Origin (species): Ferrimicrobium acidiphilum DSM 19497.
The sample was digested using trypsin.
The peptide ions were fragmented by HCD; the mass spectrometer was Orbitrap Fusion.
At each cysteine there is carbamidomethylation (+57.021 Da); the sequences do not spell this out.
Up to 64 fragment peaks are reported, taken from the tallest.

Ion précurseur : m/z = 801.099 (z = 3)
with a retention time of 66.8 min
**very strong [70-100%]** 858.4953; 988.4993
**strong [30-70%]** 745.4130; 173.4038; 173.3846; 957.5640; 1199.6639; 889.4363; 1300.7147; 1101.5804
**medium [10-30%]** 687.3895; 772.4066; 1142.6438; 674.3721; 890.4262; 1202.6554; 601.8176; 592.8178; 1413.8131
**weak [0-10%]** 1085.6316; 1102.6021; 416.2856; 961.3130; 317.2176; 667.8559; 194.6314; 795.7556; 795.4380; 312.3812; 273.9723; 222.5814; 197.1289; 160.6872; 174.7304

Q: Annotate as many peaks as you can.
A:
m/z 317.2176: y3+ +GLK
m/z 416.2856: y4+ +V
m/z 674.3721: y6+ +EE
m/z 745.4130: y7+ +A
m/z 858.4953: y8+ +I
m/z 957.5640: y9+ +V
m/z 1085.6316: y10+ +Q
m/z 1142.6438: y11+ +G
m/z 1199.6639: y12+ +G
m/z 1300.7147: y13+ +T
m/z 1413.8131: y14+ +L
m/z 889.4363: b8+
m/z 988.4993: b9+ +V
m/z 1101.5804: b10+ +L
m/z 601.8176: b11++ +T
m/z 772.4066: b15++
m/z 592.8178: b11-H2O++

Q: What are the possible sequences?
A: KAMLQDMAVLTGGQVIAEEVGLK (confident)